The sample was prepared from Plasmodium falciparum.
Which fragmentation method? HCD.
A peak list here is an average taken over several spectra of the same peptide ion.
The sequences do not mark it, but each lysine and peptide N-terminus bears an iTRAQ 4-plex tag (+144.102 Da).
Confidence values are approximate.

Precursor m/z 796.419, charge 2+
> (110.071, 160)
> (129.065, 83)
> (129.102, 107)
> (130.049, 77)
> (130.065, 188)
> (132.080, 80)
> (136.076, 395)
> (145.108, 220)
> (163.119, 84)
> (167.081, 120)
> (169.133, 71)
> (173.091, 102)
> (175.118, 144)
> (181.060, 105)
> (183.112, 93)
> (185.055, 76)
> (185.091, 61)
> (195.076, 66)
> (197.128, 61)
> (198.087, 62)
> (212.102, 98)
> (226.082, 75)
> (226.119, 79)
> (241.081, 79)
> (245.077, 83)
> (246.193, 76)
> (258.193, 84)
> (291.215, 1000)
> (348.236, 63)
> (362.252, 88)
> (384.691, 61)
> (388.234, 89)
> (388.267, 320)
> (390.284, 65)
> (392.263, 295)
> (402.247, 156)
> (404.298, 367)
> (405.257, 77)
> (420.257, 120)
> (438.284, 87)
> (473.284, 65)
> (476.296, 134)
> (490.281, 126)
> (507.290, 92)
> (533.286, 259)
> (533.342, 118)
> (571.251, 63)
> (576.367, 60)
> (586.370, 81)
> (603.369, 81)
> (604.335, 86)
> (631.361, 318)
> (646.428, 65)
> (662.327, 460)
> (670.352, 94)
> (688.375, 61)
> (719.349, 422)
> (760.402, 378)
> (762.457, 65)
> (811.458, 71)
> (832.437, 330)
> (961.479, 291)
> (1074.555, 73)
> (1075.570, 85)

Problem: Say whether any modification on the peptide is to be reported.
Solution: No, there is none to report.

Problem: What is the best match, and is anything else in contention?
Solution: IEMLELGEMNIR [secure]

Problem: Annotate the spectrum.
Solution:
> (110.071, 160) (?)
> (129.065, 83) (?)
> (129.102, 107) (?)
> (130.049, 77) (?)
> (130.065, 188) (?)
> (132.080, 80) (?)
> (136.076, 395) (?)
> (145.108, 220) (intact tag)
> (163.119, 84) (?)
> (167.081, 120) (?)
> (169.133, 71) (?)
> (173.091, 102) (?)
> (175.118, 144) (y(1))
> (181.060, 105) (?)
> (183.112, 93) (?)
> (185.055, 76) (?)
> (185.091, 61) (?)
> (195.076, 66) (?)
> (197.128, 61) (?)
> (198.087, 62) (?)
> (212.102, 98) (?)
> (226.082, 75) (?)
> (226.119, 79) (?)
> (241.081, 79) (?)
> (245.077, 83) (?)
> (246.193, 76) (?)
> (258.193, 84) (b(1))
> (291.215, 1000) (?)
> (348.236, 63) (?)
> (362.252, 88) (?)
> (384.691, 61) (?)
> (388.234, 89) (?)
> (388.267, 320) (?)
> (390.284, 65) (?)
> (392.263, 295) (?)
> (402.247, 156) (y(3))
> (404.298, 367) (?)
> (405.257, 77) (?)
> (420.257, 120) (?)
> (438.284, 87) (?)
> (473.284, 65) (?)
> (476.296, 134) (?)
> (490.281, 126) (a(3))
> (507.290, 92) (?)
> (533.286, 259) (y(4))
> (533.342, 118) (?)
> (571.251, 63) (?)
> (576.367, 60) (?)
> (586.370, 81) (?)
> (603.369, 81) (a(4))
> (604.335, 86) (?)
> (631.361, 318) (b(4))
> (646.428, 65) (?)
> (662.327, 460) (y(5))
> (670.352, 94) (?)
> (688.375, 61) (?)
> (719.349, 422) (y(6))
> (760.402, 378) (b(5))
> (762.457, 65) (?)
> (811.458, 71) (?)
> (832.437, 330) (y(7))
> (961.479, 291) (y(8))
> (1074.555, 73) (y(9))
> (1075.570, 85) (y(9) M+1)